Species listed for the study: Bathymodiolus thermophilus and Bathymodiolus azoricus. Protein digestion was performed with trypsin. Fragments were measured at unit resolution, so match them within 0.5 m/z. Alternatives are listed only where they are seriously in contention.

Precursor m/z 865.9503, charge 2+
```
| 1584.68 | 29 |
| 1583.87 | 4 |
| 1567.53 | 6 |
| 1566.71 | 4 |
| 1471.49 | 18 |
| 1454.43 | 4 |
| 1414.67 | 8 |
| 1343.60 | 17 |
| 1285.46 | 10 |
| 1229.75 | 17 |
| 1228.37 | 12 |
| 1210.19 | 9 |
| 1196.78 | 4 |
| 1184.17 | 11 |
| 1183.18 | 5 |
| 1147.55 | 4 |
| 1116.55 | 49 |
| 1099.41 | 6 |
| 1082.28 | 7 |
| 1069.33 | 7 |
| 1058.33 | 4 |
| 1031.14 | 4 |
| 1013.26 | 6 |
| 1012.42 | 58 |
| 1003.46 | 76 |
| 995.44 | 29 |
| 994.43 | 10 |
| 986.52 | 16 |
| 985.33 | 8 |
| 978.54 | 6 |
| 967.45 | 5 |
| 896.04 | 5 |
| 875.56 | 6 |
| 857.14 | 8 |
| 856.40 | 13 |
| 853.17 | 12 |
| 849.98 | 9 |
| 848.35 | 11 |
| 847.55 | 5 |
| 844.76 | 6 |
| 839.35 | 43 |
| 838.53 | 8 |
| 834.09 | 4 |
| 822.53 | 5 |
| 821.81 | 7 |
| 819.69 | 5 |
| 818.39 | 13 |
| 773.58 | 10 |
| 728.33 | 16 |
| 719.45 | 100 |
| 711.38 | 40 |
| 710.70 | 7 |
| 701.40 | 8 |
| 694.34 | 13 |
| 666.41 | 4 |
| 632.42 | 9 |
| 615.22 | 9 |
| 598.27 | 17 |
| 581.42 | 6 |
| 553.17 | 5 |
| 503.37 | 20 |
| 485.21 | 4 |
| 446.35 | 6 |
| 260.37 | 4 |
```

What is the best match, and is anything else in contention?
ANMANLIQGVSEGWIK
Confidence: 99%

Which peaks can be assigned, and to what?
y6+ = 719.45, y9+ = 1003.46, b10+ = 1012.42, y10+ = 1116.55, b8-NH3+ = 839.35, b7-NH3+ = 711.38, b10-NH3+ = 995.44, b15+ = 1584.68, y4+ = 503.37, b14+ = 1471.49, b6-NH3+ = 598.27, y12+ = 1343.60, y11+ = 1229.75, y9-NH3+ = 986.52, b7+ = 728.33, y7+ = 818.39, b8+ = 856.40, b12+ = 1228.37, b13+ = 1285.46, b10-H2O+ = 994.43, y14++ = 773.58, y5+ = 632.42, b6+ = 615.22, y13+ = 1414.67, y6-H2O+ = 701.40, b8-H2O+ = 838.53, y9-H2O+ = 985.33, y3+ = 446.35, b11+ = 1099.41, y8+ = 875.56, b10+ isotope = 1013.26, b15-H2O+ = 1566.71, y2+ = 260.37